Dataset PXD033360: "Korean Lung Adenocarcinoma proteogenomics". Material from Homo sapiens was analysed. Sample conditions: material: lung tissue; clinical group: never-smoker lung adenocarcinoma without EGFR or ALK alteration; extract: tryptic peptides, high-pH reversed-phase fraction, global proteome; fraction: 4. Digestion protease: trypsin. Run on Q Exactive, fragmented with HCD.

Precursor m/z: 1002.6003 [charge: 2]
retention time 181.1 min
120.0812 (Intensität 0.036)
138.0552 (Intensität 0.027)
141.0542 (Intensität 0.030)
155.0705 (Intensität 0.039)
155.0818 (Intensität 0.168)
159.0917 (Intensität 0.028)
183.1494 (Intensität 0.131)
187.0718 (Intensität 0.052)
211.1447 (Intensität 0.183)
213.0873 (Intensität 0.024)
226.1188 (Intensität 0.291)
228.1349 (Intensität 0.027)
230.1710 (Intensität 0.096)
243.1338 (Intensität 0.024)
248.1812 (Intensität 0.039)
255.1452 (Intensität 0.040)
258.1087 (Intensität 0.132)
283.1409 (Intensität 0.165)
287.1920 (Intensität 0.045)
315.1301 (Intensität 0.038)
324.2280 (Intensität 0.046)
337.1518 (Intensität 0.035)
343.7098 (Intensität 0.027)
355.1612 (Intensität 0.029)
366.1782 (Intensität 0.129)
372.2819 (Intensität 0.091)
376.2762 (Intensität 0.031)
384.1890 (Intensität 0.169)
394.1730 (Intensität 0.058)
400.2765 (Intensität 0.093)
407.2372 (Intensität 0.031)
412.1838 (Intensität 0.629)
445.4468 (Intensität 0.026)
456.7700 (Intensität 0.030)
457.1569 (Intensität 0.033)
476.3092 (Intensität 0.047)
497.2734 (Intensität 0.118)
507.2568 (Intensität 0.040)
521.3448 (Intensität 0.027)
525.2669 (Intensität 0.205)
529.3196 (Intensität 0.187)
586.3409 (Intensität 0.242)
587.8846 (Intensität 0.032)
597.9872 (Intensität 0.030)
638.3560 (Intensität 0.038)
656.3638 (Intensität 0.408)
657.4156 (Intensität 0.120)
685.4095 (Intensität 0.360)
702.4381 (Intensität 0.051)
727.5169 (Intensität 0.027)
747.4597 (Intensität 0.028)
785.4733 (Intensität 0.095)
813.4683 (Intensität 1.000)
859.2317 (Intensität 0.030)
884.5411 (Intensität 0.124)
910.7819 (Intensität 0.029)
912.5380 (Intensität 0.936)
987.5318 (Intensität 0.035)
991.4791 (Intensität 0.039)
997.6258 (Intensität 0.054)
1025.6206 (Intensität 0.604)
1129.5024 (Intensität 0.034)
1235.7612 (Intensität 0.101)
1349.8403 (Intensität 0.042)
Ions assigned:
656.3638  y7
287.1920  b1 +(tmt)-G
400.2765  b2 +I
529.3196  b3 +E
586.3409  b4 +G
685.4095  b5 +V
813.4683  b6 +Q
912.5380  b7 +V
1025.6206  b8 +I
1235.7612  b10 +PL
638.3560  y7-H2O
372.2819  a2
657.4156  a5
785.4733  a6
884.5411  a7
997.6258  a8
155.0818  int PG
183.1494  int IP-CO
187.0718  int EG
211.1447  int IP
226.1188  int PGA
228.1349  int VQ
243.1338  int IE
258.1087  int AGE
283.1409  int PGAG
315.1301  int GAGE
324.2280  int IPL
412.1838  int PGAGE
525.2669  int PGAGEI
230.1710  cleaved tag
Rank 1: (tmt)-GIEGVQVIPLIPGAGEII
ID confidence: confident
Formula: C90[13C]4H159N20[15N]O26
Intensity explained: 82%
Backbone bonds with an ion: 10 of 17
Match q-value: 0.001
Source protein: ATP-binding cassette sub-family D member 3 (ABCD3, P28288)
Position in protein: 417-434
Precursor neutral mass: 2003.186 Da
Order not shown by the fragments: P9-L10, P12-I18